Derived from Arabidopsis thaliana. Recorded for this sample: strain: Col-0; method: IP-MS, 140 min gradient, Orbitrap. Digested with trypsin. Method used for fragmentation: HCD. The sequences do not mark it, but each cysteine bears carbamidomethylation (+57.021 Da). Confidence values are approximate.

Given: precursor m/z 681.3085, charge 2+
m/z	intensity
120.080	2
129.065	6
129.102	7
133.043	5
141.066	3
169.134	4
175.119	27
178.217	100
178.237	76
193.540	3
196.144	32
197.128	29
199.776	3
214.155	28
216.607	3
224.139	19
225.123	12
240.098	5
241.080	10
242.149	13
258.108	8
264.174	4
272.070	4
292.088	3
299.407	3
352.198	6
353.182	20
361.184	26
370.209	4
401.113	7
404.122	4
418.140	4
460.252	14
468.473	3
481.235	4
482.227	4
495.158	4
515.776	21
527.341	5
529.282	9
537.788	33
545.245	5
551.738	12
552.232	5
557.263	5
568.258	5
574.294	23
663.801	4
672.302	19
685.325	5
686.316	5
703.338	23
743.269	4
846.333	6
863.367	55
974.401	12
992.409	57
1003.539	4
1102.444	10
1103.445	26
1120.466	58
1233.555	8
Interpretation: QLQECENVGER (secure)
Elemental formula: C53H88N18O22S | Mass error: -1.2 ppm | Matched intensity: 57% | Backbone bonds with an ion: 9 of 10 | Neutral mass: 1360.602 Da | Stretches of unproven order: G9-E10
Peak assignments:
y9 1120.466
y8 992.409
y7 863.367
a2 214.155
y1 175.119
y3 361.184
y9-NH3 1103.445
y6 703.338
y5 574.294
b3-NH3 353.182
precursor-H2O²⁺ 672.302
b2-H2O 224.139
y4 460.252
b2 242.149
b2-NH3 225.123
y8-H2O 974.401
y9-H2O²⁺ 551.738
y9-H2O 1102.444
int QE 258.108
y10 1233.555
y7-NH3 846.333
b3-H2O 352.198
y5-NH3 557.263
Imm-C(cam) 133.043
y6-NH3 686.316
y9-NH3²⁺ 552.232
int QE-H2O 240.098
y6-H2O 685.325
int CEN 404.122
b4-NH3 482.227
b3 370.209
b4-H2O 481.235
int QEC 418.140